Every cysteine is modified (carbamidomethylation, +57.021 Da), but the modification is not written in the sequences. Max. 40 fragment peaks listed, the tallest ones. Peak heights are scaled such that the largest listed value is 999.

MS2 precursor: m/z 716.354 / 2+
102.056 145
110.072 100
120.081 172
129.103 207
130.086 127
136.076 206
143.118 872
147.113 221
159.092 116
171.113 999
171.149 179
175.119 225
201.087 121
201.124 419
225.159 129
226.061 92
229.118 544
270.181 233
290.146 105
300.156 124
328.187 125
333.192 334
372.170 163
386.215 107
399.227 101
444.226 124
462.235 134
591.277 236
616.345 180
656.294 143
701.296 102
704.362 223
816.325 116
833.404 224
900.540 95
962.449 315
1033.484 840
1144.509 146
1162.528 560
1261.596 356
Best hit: AVVEAEELEEWK [confident, 99%]
Matched intensity: 79% | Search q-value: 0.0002 | Protein: Uncharacterized protein (Tb11.01.6740, Q381S5) | Location: 219-230 | Measured neutral mass: 1430.693 Da | Residues whose order the peaks leave open: A1-V2
Peak labels:
m/z 102.056: imm. E
m/z 129.103: y1-H2O
m/z 130.086: y1-NH3
m/z 143.118: a2
m/z 147.113: y1
m/z 159.092: imm. W
m/z 171.113: b2
m/z 201.087: internal-EA
m/z 201.124: internal-VE-CO
m/z 229.118: internal-VE
m/z 270.181: b3
m/z 300.156: internal-VEA
m/z 328.187: internal-VVE
m/z 333.192: y2
m/z 399.227: b4
m/z 444.226: y3-H2O
m/z 462.235: y3
m/z 591.277: y4
m/z 704.362: y5
m/z 833.404: y6
m/z 962.449: y7
m/z 1033.484: y8
m/z 1144.509: y9-H2O
m/z 1162.528: y9
m/z 1261.596: y10

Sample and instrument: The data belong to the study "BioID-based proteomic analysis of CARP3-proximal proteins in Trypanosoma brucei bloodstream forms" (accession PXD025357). Sample origin: Trypanosoma brucei. Sample details: material: cells; time: bloodstream form. The proteins were cleaved with trypsin. Instrument of acquisition: Q Exactive. Where isotope peaks gave a fragment's charge, it was converted to its singly charged m/z.